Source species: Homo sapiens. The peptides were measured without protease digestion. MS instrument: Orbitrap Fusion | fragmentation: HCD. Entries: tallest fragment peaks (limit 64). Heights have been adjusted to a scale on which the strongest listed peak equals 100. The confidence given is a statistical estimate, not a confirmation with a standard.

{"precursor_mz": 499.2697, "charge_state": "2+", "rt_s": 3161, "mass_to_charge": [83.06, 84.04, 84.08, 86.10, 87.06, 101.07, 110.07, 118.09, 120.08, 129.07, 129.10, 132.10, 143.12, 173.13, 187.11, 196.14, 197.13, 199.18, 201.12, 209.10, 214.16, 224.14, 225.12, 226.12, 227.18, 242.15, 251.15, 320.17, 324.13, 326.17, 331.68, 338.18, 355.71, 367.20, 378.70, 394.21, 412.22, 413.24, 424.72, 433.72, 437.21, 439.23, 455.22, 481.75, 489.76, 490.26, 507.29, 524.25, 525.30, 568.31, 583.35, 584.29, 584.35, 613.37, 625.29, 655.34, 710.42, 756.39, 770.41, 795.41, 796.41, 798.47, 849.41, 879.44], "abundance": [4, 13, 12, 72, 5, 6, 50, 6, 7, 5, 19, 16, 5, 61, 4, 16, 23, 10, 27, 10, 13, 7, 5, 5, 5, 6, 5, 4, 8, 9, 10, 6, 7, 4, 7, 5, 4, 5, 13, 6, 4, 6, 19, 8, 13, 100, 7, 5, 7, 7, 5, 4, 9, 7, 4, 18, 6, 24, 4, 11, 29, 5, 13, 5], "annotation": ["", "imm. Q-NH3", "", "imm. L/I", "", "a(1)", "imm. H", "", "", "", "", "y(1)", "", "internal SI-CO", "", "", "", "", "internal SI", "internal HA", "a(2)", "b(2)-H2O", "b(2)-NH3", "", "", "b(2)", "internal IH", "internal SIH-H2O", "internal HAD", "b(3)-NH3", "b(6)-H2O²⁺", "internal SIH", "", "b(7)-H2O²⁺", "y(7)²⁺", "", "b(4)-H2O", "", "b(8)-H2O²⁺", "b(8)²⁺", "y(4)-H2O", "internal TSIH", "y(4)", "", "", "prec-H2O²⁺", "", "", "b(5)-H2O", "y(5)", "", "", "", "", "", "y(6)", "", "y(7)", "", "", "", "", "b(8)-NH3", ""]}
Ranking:
  QLTSIHADL	0.99
Modified residues: none
Error: +0.8 ppm
Bonds covered: 5 of 8
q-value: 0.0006
Observed mass: 996.525 Da
Order not shown by the fragments: Q1-L2, H6-D8